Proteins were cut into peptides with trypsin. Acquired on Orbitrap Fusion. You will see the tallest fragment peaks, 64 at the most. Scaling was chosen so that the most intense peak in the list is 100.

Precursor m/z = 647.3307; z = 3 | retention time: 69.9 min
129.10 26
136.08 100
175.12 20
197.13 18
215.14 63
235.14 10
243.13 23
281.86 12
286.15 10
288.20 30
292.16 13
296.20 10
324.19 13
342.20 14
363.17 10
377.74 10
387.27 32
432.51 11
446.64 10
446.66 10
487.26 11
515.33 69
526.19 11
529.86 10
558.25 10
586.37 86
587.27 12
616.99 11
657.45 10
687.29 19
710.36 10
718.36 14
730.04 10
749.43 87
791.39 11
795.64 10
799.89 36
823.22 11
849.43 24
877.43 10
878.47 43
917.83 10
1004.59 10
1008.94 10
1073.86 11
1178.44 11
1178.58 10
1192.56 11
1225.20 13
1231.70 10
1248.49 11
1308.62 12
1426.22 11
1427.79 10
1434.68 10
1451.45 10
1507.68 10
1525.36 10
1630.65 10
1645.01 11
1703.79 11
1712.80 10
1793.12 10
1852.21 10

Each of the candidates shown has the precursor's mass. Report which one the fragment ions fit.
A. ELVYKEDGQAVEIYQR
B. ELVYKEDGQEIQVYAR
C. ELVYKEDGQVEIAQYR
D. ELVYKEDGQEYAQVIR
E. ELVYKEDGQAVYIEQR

Candidate D, ELVYKEDGQEYAQVIR. b and y ions matched in the spectrum: 9 for A, 10 for B, 9 for C, 14 for D and 9 for E.

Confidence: 99%
Identified fragments:
136.08	imm Y
175.12	y1
215.14	a2
243.13	b2
288.20	y2
292.16	int YK
324.19	b3-H2O
342.20	b3
363.17	int YAQ
387.27	y3
487.26	b4-H2O
515.33	y4
586.37	y5
587.27	b10-H2O^2+
718.36	y12^2+
749.43	y6
791.39	y13-NH3^2+
799.89	y13^2+
849.43	y14^2+
877.43	b7
878.47	y7
1178.58	y10